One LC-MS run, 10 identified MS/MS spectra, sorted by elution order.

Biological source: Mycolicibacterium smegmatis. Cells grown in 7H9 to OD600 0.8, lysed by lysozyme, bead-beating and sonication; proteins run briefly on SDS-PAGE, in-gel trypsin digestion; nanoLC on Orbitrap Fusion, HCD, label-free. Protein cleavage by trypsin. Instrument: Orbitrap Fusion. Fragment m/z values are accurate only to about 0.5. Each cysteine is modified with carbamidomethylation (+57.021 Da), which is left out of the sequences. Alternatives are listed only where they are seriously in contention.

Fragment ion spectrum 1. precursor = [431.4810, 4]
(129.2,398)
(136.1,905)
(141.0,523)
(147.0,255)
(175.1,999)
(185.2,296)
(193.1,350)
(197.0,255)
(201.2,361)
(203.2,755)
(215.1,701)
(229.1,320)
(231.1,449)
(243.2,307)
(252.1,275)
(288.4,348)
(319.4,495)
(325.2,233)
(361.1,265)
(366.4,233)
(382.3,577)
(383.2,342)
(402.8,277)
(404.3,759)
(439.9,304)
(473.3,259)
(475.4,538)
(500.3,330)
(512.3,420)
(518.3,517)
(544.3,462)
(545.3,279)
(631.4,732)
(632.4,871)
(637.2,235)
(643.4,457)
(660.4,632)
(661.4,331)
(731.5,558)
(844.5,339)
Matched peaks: 175.1: y1 +R; 404.3: y3 +TK; 252.1: y4^2 +V; 632.4: y5 +E; 731.5: y6 +V; 844.5: y7 +L; 243.2: b2 +IE; 512.3: b5 +PAT; 660.4: b12^2; 215.1: a2; 366.4: y6^2 or y9^3
Best match: IEPATDDHLVEVTKR
Estimated confidence: high
Next best: -
Elemental formula: C74H123N21O26

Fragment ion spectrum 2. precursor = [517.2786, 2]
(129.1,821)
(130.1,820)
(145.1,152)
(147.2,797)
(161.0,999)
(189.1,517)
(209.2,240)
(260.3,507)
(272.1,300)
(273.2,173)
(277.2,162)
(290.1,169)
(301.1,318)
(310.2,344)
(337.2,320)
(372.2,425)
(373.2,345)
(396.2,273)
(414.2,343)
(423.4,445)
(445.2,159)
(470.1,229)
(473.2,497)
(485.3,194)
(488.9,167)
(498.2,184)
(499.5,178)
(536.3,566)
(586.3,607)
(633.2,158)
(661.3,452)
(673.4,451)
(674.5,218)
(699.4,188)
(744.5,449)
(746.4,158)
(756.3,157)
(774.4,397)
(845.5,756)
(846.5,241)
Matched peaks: 147.2: y1 +K; 260.3: y2 +L; 536.3: y4 +YL; 673.4: y5 +H; 337.2: y5^2; 744.5: y6 +A; 845.5: y7 +T; 423.4: y7^2; 488.9: y8^2 +M; 189.1: b2 +GM; 290.1: b3 +T; 498.2: b5 +AH; 661.3: b6 +Y; 774.4: b7 +L; 129.1: y1-H2O; 272.1: b3-H2O; 756.3: b7-H2O; 161.0: a2; 674.5: y5 iso1; 846.5: y7 iso1
Best match: GMTAHYLLK
Estimated confidence: high
Next best: -
Elemental formula: C47H76N12O12S

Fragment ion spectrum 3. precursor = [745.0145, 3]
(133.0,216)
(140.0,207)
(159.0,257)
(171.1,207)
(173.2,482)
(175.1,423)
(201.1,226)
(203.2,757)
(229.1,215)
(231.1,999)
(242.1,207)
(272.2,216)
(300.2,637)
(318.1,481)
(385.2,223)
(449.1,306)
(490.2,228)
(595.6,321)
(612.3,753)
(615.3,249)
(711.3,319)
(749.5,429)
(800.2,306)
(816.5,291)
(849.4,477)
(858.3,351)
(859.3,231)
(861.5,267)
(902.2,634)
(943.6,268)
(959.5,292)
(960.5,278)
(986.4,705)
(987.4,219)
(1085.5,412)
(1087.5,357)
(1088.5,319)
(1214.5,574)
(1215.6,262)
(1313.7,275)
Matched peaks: 175.1: y1 +R; 490.2: y4 +EAD; 849.4: y7 +TEE; 986.4: y8 +H; 1085.5: y9 +V; 1214.5: y10 +E; 1313.7: y11 +V; 749.5: y13^2 +AL; 800.2: y14^2 +T; 902.2: y16^2 +GM(+15.99); 231.1: b2 +TE; 318.1: b3 +S; 272.2: y2-H2O; 300.2: b3-H2O; 615.3: b12-H2O^2; 203.2: a2; 987.4: y8 iso1; 1215.6: y10 iso1
Best match: TESLGM(+15.99)TALVEVHTEEEADR
Estimated confidence: high
Next best: -
Elemental formula: C91H149N25O38S

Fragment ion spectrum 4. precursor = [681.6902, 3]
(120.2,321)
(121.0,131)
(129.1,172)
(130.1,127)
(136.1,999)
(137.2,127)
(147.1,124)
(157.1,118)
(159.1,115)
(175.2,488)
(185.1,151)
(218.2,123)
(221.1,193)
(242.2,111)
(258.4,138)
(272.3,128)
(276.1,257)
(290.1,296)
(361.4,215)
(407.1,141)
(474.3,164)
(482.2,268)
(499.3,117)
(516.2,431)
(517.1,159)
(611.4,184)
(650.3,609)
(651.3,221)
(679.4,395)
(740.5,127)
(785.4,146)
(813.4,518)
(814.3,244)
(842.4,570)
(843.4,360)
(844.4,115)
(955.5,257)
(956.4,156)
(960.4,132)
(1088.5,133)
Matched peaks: 175.2: y1 +R; 361.4: y2 +W; 474.3: y3 +L; 611.4: y4 +H; 185.1: b2 +LA; 242.2: b3 +G; 740.5: b7; 785.4: b15^2; 842.4: b16^2 +L; 157.1: y1-H2O or a2; 120.2: F immonium; 159.1: W immonium
Best match: LAGIHFTGSTATFQHLWR
Estimated confidence: fairly high
Next best: -
Elemental formula: C95H139N27O24

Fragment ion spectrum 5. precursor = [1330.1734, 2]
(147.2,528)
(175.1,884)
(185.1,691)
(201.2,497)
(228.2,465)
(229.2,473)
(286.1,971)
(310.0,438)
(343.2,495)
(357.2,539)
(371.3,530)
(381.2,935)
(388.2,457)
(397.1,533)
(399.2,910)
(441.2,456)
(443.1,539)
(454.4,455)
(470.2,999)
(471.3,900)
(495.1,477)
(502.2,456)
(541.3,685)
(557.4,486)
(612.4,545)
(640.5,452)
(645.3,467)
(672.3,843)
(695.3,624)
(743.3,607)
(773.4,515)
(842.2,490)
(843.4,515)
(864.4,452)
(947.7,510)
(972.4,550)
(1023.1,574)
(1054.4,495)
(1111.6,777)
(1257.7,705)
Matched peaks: 147.2: y1 +K; 381.2: y3 +YA; 229.2: b2 +DL; 286.1: b3 +G; 399.2: b4 +L; 470.2: b5 +A; 672.3: b7 +MA; 743.3: b8 +A; 201.2: a2
Best match: DLGLAMAAVSSTGASAPLGSHAAEIYAK
Estimated confidence: fairly high
Next best: -
Elemental formula: C115H187N31O39S

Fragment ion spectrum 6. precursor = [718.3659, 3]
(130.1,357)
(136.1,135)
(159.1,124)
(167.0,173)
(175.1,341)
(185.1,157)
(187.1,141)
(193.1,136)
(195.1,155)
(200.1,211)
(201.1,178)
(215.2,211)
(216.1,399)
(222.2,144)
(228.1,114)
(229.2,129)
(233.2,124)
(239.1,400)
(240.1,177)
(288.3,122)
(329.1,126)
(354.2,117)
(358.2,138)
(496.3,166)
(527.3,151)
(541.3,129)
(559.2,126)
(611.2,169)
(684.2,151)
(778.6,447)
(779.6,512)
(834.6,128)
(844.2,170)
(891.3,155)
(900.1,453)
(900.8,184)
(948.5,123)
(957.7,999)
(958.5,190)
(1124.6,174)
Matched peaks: 175.1: y1 +R; 496.3: y4 +HLA; 611.2: y5 +D; 1124.6: y10; 684.2: y12^2 +EI; 216.1: b2 +TN; 329.1: b3 +I; 559.2: b5 +TE; 228.1: y2-H2O; 229.2: y2-NH3; 541.3: b5-H2O
Best match: TNITEIDEITNNALDHLAR
Estimated confidence: fairly high
Next best: -
Elemental formula: C90H149N27O34

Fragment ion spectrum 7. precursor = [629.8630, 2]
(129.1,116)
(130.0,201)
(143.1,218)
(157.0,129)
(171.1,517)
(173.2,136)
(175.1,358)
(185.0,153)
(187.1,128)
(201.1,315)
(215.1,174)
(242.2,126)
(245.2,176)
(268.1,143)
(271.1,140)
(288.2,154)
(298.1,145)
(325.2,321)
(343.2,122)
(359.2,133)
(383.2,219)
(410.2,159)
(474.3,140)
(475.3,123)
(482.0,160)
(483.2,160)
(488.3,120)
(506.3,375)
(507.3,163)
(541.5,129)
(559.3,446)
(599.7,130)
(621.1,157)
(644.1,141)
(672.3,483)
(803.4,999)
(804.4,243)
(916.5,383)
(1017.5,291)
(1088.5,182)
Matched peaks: 175.1: y1 +R; 288.2: y2 +L; 359.2: y3 +A; 488.3: y4 +E; 559.3: y5 +A; 672.3: y6 +I; 803.4: y7 +M; 916.5: y8 +I; 1017.5: y9 +T; 1088.5: y10 +A; 171.1: b2 +GL; 242.2: b3 +A; 343.2: b4 +T; 157.0: y1-H2O; 271.1: y2-NH3; 325.2: b4-H2O; 143.1: a2; 621.1: precursor-H2O^2; 804.4: y7 iso1
Best match: GLATIMIAEALR
Estimated confidence: high
Next best: -
Elemental formula: C55H99N15O16S

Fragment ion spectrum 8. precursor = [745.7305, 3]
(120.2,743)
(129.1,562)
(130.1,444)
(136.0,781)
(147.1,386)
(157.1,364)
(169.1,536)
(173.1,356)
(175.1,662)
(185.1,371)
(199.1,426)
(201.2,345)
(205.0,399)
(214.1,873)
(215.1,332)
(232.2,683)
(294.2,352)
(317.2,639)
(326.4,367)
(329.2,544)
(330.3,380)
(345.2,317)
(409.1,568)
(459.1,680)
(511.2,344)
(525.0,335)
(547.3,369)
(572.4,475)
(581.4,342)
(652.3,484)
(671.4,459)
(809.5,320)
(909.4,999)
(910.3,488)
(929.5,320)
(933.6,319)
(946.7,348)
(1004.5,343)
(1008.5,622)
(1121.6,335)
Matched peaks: 175.1: y1 +R; 409.1: y3 +PH; 581.4: y5 +TA; 652.3: y6 +A; 909.4: y9 +GAE; 1008.5: y10 +V; 1121.6: y11 +L; 232.2: b3 +SSG; 345.2: b4 +L; 294.2: y2-H2O; 214.1: b3-H2O; 147.1: a2; 157.1: y1-H2O or b2-H2O; 120.2: F immonium; 910.3: y9 iso1
Best match: SSGLPTLPDFVLVGAEATAPHR
Estimated confidence: fairly high
Next best: -
Elemental formula: C100H159N27O31

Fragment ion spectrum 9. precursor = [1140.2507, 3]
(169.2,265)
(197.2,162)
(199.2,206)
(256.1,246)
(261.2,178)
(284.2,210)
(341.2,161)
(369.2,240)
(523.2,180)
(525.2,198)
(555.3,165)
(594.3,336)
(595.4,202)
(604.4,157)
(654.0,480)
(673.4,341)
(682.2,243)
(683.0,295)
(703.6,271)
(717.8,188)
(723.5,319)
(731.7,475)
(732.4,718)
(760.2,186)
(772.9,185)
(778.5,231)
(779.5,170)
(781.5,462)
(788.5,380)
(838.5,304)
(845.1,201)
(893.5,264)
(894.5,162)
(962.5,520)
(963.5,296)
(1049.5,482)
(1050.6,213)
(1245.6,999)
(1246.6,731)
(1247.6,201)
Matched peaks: 261.2: y2 +NK; 523.2: y4 +DF; 594.3: y5 +A; 778.5: y7 +AI; 962.5: y9 +PS; 1049.5: y10 +S; 1245.6: y12 +PV; 760.2: y15^2 +GSE; 682.2: b13^2; 781.5: b15^2 +VV; 525.2: b10^2 or y10^2; 731.7: b14^2 or y14^2; 963.5: y9 iso1; 1050.6: y10 iso1; 1246.6: y12 iso1
Best match: GVPEHGDEIDLSNVVLIIGSEPVSPSAIADFNK
Estimated confidence: fairly high
Next best: -
Elemental formula: C151H240N38O52

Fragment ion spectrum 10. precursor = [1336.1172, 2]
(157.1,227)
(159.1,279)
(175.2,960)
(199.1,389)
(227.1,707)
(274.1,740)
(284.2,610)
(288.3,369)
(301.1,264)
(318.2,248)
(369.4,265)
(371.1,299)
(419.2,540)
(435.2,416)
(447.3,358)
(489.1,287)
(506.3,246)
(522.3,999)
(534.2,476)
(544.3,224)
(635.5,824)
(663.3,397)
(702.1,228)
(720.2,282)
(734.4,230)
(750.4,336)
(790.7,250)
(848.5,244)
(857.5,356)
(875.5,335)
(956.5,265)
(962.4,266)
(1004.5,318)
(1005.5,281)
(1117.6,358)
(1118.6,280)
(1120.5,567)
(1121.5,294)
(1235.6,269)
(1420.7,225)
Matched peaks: 175.2: y1 +R; 288.3: y2 +L; 435.2: y3 +F; 522.3: y4 +S; 635.5: y5 +L; 734.4: y6 +V; 848.5: y7 +N; 962.4: y8 +N; 1120.5: y10 +SA; 1235.6: y11 +D; 1420.7: y13 +AN; 750.4: b7; 157.1: y1-H2O; 702.1: y13-H2O^2; 199.1: b2-H2O; 159.1: W immonium; 1121.5: y10 iso1
Best match: DTSPEGYSWIDANDSANNVLSFLR
Estimated confidence: high
Next best: -
Elemental formula: C116H171N31O42